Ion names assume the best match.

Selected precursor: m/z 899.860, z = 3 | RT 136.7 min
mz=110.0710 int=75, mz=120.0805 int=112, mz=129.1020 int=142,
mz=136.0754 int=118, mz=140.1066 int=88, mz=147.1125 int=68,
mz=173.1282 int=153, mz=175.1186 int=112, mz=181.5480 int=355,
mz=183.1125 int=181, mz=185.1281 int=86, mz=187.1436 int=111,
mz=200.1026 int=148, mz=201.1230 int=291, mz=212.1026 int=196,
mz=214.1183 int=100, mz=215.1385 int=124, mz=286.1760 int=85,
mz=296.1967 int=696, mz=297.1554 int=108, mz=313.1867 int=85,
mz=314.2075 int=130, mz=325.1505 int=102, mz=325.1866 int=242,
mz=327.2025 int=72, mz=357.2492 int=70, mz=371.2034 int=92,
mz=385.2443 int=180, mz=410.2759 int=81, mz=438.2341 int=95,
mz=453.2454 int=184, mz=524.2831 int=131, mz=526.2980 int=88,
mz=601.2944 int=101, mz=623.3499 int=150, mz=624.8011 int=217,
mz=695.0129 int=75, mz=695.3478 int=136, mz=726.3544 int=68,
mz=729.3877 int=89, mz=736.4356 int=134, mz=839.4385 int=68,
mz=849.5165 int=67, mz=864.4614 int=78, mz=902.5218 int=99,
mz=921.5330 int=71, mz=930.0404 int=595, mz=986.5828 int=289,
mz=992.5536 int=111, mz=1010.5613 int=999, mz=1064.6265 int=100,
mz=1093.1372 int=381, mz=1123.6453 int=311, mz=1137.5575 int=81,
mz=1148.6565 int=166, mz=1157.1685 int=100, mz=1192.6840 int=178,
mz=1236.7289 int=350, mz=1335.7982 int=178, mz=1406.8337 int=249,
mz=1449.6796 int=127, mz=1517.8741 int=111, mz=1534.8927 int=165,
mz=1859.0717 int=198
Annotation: 110.0710 is H immonium, 129.1020 is y1-H2O, 147.1125 is y1, 173.1282 is a2, 183.1125 is b2-H2O, 185.1281 is internal IA, 187.1436 is internal TI-CO, 200.1026 is internal AQ, 201.1230 is b2, 212.1026 is internal PN, 214.1183 is internal GGV, 215.1385 is internal TI, 286.1760 is internal TIA, 296.1967 is b3-H2O, 313.1867 is internal IAQ, 314.2075 is b3, 325.1866 is internal LPN, 327.2025 is internal GGVL, 357.2492 is a4, 371.2034 is y3, 385.2443 is b4, 410.2759 is internal PK(+56.03)K, 453.2454 is internal PNIQ, 524.2831 is internal PNIQA, 601.2944 is y5, 623.3499 is internal PNIQAV, 729.3877 is y6, 921.5330 is y16-NH3++, 930.0404 is y16++, 986.5828 is y17++, 992.5536 is y8-H2O, 1010.5613 is y8, 1064.6265 is y19++, 1093.1372 is y20++, 1123.6453 is y9, 1148.6565 is y21-NH3++, 1157.1685 is y21++, 1192.6840 is y22++, 1236.7289 is y10, 1335.7982 is y11, 1406.8337 is y12, 1517.8741 is y13-NH3, 1534.8927 is y13, 1859.0717 is y16
First choice: VTIAQGGVLPNIQAVLLPK(+56.03)KTESHK [moderate, 80%] or VTIAQGGVLPNIQAVLLPKK(+56.03)TESHK [very low, 5%]
The fragments leave the site open.
Observed mass: 2696.558 Da

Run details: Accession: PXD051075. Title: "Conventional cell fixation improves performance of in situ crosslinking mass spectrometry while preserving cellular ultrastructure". The study's record names Escherichia coli and Homo sapiens. Sample details: strain: A549; material: cells; treatment: no fixation; dose: 1 mM labeling reagent; time: 30 min labeling; medium: Ham's F-12K with 10% FBS. Digestion of the proteins employed trypsin. Instrument: Orbitrap Eclipse (fragmentation by HCD).